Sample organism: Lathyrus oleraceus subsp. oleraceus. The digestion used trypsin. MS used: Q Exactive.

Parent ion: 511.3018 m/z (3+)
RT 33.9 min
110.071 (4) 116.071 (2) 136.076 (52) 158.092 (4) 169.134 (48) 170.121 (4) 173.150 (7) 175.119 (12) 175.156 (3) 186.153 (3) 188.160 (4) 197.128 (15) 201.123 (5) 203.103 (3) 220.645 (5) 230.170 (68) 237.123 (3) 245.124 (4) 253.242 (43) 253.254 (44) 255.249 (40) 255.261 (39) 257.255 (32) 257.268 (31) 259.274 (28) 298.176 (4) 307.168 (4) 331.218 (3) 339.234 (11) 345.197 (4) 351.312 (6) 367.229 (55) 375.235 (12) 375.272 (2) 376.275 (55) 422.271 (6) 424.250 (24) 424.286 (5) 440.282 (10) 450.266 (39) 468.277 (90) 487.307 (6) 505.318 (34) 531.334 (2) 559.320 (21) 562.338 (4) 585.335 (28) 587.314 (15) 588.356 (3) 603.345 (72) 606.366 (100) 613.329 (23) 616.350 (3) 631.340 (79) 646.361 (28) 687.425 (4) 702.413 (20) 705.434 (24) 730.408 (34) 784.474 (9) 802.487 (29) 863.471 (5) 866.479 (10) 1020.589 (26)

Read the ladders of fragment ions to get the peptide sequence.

Precursor: m/z 511.3018; charge: 3+; neutral mass: 1530.884 Da.

The y series goes from the C-terminus, and its starting value is water plus a proton (19.018):
y1 376.275: +357.257 = K(+229.16)
y2 505.318: +129.043 = E
y3 606.366: +101.048 = T
y4 705.434: +99.068 = V
y5 802.487: +97.053 = P
Step from the final y ion to the whole peptide (MH+): 729.40 = a gap, not read here

b ladder as read from the N-terminus, with a proton (1.007) as the base:
b1 367.229: +366.222 = H with the terminal +229.16
b2 468.277: +101.048 = T
b3 631.340: +163.063 = Y
b4 730.408: +99.068 = V

Matched to (tmt)-HTYVPVTEK(tmt), 1530.881 Da calc.

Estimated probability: 99%
Peak assignments:
376.275  y1
505.318  y2
606.366  y3
705.434  y4
802.487  y5
367.229  b1
468.277  b2
631.340  b3
730.408  b4
487.307  y2-H2O
588.356  y3-H2O
687.425  y4-H2O
784.474  y5-H2O
450.266  b2-H2O
613.329  b3-H2O
307.168  b3-H2O++
339.234  a1
440.282  a2
603.345  a3
702.413  a4
169.134  int(VP-CO)
197.128  int(VP)
201.123  int(VT)
298.176  int(PVT)
110.071  imm H
136.076  imm Y
230.170  intact tag